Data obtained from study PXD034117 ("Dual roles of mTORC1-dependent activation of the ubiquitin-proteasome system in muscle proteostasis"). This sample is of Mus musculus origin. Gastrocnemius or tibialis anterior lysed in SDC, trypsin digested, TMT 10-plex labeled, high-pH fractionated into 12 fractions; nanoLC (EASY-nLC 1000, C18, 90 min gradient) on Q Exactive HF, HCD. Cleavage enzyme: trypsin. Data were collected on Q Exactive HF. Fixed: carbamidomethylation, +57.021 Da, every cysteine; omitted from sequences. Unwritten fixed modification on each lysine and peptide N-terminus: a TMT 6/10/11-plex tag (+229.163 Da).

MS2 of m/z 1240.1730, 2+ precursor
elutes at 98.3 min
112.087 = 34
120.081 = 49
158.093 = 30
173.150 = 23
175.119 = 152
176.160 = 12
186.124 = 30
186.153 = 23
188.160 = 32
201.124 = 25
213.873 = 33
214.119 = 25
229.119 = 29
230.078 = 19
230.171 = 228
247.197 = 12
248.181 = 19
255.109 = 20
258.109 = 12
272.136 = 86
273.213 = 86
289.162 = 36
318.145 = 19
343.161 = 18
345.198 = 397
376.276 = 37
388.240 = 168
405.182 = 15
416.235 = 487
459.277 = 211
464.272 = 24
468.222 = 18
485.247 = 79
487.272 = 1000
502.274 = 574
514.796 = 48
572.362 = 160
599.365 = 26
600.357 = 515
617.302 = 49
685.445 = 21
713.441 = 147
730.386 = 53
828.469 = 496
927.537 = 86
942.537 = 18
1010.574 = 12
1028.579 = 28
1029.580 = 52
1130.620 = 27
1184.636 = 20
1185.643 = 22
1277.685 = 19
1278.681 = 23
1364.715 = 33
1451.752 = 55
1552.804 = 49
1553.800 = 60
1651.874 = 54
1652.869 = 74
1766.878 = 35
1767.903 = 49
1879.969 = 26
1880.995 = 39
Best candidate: DAAIIDVTSSFTSLVLDNVNR (confident, 99%)
Formula: C105[13C]4H180N27[15N]O37 | Share of listed intensity explained: 91% | Backbone bonds with an ion: 18 of 20 | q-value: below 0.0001 | Neutral mass: 2478.331 Da
Labelled peaks: 175.119 is y1 | 289.162 is y2 | 502.274 is y4 | 617.302 is y5 | 730.386 is y6 | 942.537 is y8 | 1029.580 is y9 | 1130.620 is y10 | 1277.685 is y11 | 1364.715 is y12 | 1451.752 is y13 | 1552.804 is y14 | 1651.874 is y15 | 1879.969 is y17 | 345.198 is b1 | 416.235 is b2 | 487.272 is b3 | 600.357 is b4 | 713.441 is b5 | 828.469 is b6 | 927.537 is b7 | 1028.579 is b8 | 158.093 is y1-NH3 | 272.136 is y2-NH3 | 485.247 is y4-NH3 | 1010.574 is b8-H2O | 1184.636 is b10-H2O | 388.240 is a2 | 459.277 is a3 | 572.362 is a4 | 685.445 is a5 | 186.124 is internal NV-CO | 201.124 is internal VT | 214.119 is internal NV | 229.119 is internal ID | 230.078 is internal DN | 343.161 is internal LDN | 112.087 is R-NH3 immonium | 120.081 is F immonium | 230.171 is cleaved tag | 1185.643 is b10-H2O iso1 | 1278.681 is y11 iso1 | 1553.800 is y14 iso1 | 1652.869 is y15 iso1